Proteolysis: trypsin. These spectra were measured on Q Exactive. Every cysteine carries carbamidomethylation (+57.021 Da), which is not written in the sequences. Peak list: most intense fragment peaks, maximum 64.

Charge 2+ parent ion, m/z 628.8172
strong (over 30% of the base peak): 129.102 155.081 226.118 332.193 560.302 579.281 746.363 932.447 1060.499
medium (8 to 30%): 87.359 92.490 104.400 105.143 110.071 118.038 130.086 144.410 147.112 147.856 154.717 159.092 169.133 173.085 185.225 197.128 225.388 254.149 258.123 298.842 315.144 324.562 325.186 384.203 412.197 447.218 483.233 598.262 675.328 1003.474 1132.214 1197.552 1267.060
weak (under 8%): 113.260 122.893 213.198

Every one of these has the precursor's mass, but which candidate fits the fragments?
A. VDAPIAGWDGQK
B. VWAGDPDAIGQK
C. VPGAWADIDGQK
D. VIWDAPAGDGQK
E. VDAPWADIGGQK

Chosen: C (VPGAWADIDGQK). Number of matched b and y ions: 4 for A, 3 for B, 13 for C, 4 for D and 3 for E.

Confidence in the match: very high, 99%
Assigned peaks:
  147.112 y1
  332.193 y3
  447.218 y4
  560.302 y5
  675.328 y6
  746.363 y7
  932.447 y8
  1003.474 y9
  1060.499 y10
  579.281 y11(2+)
  197.128 b2
  254.149 b3
  325.186 b4
  129.102 y1-H2O
  130.086 y1-NH3
  169.133 a2
  155.081 internal-PG
  226.118 internal-PGA
  258.123 internal-AW
  315.144 internal-GAW
  412.197 internal-PGAW
  483.233 internal-PGAWA
  598.262 internal-PGAWAD
  159.092 Imm-W